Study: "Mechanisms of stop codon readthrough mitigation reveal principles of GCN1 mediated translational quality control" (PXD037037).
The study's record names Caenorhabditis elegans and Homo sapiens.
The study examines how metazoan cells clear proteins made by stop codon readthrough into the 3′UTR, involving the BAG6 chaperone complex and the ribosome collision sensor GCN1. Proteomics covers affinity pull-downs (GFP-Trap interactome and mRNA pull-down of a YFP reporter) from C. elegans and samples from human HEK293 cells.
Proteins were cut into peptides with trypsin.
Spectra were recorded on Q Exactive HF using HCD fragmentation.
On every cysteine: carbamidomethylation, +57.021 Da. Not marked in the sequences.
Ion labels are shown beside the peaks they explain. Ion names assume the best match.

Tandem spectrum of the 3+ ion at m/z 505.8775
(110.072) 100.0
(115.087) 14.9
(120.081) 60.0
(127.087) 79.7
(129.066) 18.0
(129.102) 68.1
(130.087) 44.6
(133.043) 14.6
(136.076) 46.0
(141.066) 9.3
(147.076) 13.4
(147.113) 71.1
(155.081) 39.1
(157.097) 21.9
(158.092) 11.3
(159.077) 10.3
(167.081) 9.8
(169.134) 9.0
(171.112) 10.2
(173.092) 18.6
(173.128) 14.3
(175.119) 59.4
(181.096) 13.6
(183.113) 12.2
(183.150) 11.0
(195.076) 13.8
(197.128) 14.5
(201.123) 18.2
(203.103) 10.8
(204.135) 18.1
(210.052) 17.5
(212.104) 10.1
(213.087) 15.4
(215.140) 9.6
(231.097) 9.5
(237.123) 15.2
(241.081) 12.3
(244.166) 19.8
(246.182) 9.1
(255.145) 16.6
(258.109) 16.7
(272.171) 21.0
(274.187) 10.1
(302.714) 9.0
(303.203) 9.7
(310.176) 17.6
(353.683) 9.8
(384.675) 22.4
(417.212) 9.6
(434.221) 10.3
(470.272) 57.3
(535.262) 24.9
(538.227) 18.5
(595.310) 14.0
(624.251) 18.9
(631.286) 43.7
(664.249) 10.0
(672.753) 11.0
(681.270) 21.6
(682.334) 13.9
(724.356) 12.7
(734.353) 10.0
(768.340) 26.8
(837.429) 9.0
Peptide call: not identified
Precursor neutral mass: 1514.611 Da